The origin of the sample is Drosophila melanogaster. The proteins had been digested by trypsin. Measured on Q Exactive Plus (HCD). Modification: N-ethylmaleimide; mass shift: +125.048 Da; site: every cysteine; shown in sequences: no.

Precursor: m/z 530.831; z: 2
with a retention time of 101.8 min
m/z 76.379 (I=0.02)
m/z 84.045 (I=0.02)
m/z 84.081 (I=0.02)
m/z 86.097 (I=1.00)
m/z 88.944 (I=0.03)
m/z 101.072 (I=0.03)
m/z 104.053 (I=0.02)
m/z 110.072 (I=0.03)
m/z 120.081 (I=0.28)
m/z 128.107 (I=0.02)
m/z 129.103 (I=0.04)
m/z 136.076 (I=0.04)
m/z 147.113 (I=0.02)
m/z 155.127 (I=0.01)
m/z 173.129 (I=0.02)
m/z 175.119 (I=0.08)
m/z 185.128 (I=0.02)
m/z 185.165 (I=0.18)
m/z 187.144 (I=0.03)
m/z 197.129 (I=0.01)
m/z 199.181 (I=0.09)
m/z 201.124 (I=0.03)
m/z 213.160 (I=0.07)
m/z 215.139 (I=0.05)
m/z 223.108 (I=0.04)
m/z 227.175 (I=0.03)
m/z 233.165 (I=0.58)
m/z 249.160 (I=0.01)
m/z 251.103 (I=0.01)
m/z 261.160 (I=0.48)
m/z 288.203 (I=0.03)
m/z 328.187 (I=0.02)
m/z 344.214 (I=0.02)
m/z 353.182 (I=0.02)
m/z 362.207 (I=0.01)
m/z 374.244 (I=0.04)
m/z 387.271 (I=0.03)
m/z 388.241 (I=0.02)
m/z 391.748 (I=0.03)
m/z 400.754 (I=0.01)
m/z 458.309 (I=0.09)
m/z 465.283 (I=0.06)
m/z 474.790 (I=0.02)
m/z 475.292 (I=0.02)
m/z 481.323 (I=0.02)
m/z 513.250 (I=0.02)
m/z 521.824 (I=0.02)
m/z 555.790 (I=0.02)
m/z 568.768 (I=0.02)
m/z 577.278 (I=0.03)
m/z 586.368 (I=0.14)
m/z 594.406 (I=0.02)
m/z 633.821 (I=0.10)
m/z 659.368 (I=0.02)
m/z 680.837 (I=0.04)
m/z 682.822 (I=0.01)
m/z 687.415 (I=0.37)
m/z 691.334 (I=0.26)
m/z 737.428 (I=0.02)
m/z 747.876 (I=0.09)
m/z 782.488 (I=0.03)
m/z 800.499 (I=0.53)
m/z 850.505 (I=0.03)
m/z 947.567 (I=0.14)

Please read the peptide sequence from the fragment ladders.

The precursor ion (m/z 530.831, charge 2+) has a neutral mass of 1059.647 Da.

y-ion series, C-terminus onward, starting at 19.018 (water plus a proton):
y1 175.119: +156.101 = R
y2 288.203: +113.084 = L/I
y3 387.271: +99.068 = V
y4 458.309: +71.038 = A
y5 586.368: +128.059 = Q
y6 687.415: +101.047 = T
y7 800.499: +113.084 = L/I
y8 947.567: +147.068 = F
Interval from the last y ion to the full peptide (MH+): 113.09 = L/I

b series, N-terminal end first, starting from the mass of a proton (1.007):
b2 261.160: +260.153 = possibly F + L/I (order not shown)
b3 374.244: +113.084 = L/I
b4 475.292: +101.048 = T

The matched sequence, IFLTQAVLR, has a theoretical mass of 1059.644 Da. The ladders do not distinguish L from I.

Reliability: 0.99
Peak labels:
| m/z | ion |
|---|---|
| 86.10 | immonium L/I |
| 233.17 | a2 |
| 800.50 | y7 |
| 261.16 | b2 |
| 687.42 | y6 |
| 120.08 | immonium F |
| 185.17 | internal VL-CO |
| 586.37 | y5 |
| 947.57 | y8 |
| 458.31 | y4 |
| 175.12 | y1 |
| 213.16 | internal VL |
| 465.28 | y8-H2O^2 |
| 215.14 | internal LT |
| 374.24 | b3 |
| 387.27 | y3 |
| 288.20 | y2 |
| 782.49 | y7-H2O |
| 391.75 | y7-H2O^2 |
| 101.07 | immonium Q |
| 187.14 | internal LT-CO |
| 521.82 | p-H2O^2 |
| 84.05 | immonium Q-NH3 |
| 344.21 | y6^2 |
| 475.29 | b4 |
| 362.21 | internal FLT |
| 197.13 | internal LT-H2O |
| 400.75 | y7^2 |